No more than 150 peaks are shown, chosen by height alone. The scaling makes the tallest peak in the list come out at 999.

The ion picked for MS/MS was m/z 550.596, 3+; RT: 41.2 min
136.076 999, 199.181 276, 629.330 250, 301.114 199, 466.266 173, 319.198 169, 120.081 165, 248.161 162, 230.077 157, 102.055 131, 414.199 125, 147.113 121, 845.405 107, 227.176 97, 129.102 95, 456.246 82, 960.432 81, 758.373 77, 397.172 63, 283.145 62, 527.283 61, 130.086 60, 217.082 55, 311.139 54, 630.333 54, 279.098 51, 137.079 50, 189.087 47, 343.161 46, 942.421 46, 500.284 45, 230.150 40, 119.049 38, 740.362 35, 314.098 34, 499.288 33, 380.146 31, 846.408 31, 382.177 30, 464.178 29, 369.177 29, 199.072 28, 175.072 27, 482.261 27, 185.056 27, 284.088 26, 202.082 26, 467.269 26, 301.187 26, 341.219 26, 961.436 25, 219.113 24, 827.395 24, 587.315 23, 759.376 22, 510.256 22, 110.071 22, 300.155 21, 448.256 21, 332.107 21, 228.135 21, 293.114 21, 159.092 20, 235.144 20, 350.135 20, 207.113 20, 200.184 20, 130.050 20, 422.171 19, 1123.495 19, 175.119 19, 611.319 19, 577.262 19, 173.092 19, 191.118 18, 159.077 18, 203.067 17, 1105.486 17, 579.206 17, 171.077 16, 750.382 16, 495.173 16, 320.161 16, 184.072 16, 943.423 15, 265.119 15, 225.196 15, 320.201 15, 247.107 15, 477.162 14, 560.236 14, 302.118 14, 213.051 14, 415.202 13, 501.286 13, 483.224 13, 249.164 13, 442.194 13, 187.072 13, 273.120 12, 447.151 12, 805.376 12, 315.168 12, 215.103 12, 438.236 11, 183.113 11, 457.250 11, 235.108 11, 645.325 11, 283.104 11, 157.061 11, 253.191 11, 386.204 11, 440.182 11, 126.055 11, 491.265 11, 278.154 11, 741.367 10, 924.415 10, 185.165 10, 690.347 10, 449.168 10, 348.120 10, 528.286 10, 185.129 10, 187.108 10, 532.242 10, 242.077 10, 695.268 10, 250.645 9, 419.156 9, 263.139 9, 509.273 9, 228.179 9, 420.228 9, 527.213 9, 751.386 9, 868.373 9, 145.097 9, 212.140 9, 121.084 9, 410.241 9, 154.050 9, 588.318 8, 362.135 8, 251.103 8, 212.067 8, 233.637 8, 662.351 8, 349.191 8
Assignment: LINDAYDSEYFATK, 99%
PTMs: none | Formula: C75H108N16O26 | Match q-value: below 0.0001 | Neutral mass: 1648.766 Da
Marked peaks:
y1 147.11
y2 248.16
y3 319.20
y4 466.27
y4(2+) 233.64
y5 629.33
y5(2+) 315.17
y6 758.37
y7 845.41
y8 960.43
y9 1123.50
b2 227.18
b3 341.22
b4 456.25
b5 527.28
b6 690.35
b7 805.38
y1-H2O 129.10
y1-NH3 130.09
y2-H2O 230.15
y3-H2O 301.19
y4-H2O 448.26
y5-H2O 611.32
y6-H2O 740.36
y7-H2O 827.40
y7-H2O(2+) 414.20
y8-H2O 942.42
y9-H2O 1105.49
b4-H2O 438.24
b5-H2O 509.27
b5-NH3 510.26
a2 199.18
a5 499.29
a6 662.35
int. AT-CO 145.10
int. DA-CO 159.08
int. AT 173.09
int. DS-CO 175.07
int. DS-H2O 185.06
int. DA 187.07
int. SE-CO 189.09
int. FA-CO 191.12
int. SE-H2O 199.07
int. ND-CO 202.08
int. DS 203.07
int. AY-CO 207.11
int. SE 217.08
int. FA 219.11
int. IN 228.14
int. ND 230.08
int. AY 235.11
int. YD-CO 251.10
int. EY-CO 265.12
int. YD 279.10
int. YF-CO 283.15
int. EY 293.11
int. NDA 301.11
int. YF 311.14
int. DSE-H2O 314.10
int. FAT 320.16
int. DSE 332.11
int. IND 343.16
int. DAY 350.14
int. SEY-H2O 362.14
int. SEY 380.15
int. YFA 382.18
int. EYF-H2O 422.17
int. EYF 440.18
int. NDAY 464.18
int. YFAT 483.22
int. YDSE 495.17
int. SEYF 527.21
immonium E 102.06
immonium F 120.08
immonium Y 136.08
immonium F 13C 121.08
immonium Y 13C 137.08
a2 13C 200.18
b2 13C 228.18
y2 13C 249.16
int. NDA 13C 302.12
y3 13C 320.20
b4 13C 457.25
y4 13C 467.27
b5 13C 528.29
y5 13C 630.33
y6-H2O 13C 741.37
y6 13C 759.38
y7 13C 846.41
y8-H2O 13C 943.42
y8 13C 961.44

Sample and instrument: Digested with trypsin. These are HCD spectra.